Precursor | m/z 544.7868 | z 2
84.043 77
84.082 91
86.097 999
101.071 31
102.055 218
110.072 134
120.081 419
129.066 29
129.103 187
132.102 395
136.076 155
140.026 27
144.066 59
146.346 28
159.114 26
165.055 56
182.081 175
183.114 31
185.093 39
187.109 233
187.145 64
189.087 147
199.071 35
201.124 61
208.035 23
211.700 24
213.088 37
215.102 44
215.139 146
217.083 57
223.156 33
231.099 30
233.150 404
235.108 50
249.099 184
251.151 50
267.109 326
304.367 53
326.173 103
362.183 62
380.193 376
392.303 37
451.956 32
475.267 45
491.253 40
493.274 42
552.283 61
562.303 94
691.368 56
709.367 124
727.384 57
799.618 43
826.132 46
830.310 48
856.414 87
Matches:
1) EHILSFETI (prob. 99%)
Calculated monoisotopic mass: 1087.5550 Da; Mass error: +3.7 ppm; Explained intensity: 70%; Backbone bonds with an ion: 6 of 8; From protein: Regulatory-associated protein of mTOR (RPTOR, Q8N122); Position in protein: 776-784; Species: Homo sapiens; Measured neutral mass: 1087.559 Da; Order taken from the database: E1-H2, S5-F6
Matched peaks: imm L/I 86.097, imm F 120.081, y2 233.150, y1 132.102, b3 380.193, b2 267.109, a1 102.055, b2-18 249.099, y2-18 215.139, imm H 110.072, y6 709.367, b5-18 562.303, b7 856.414, imm E-18 84.043, b3-18 362.183, LS internal 201.124, b6 727.384, y6-18 691.368, SF internal 235.108, HI internal 251.151, b4-18 475.267, b4 493.274, y4-18 491.253, ET-18 internal 213.088, HI-28 internal 223.156, LS-18 internal 183.114, ET internal 231.099

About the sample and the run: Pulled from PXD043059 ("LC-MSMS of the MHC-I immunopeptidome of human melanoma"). The material is from Homo sapiens. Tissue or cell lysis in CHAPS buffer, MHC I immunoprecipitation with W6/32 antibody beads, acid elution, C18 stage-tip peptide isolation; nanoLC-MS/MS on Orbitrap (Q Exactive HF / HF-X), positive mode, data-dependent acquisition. Enzyme: none (no digestion step).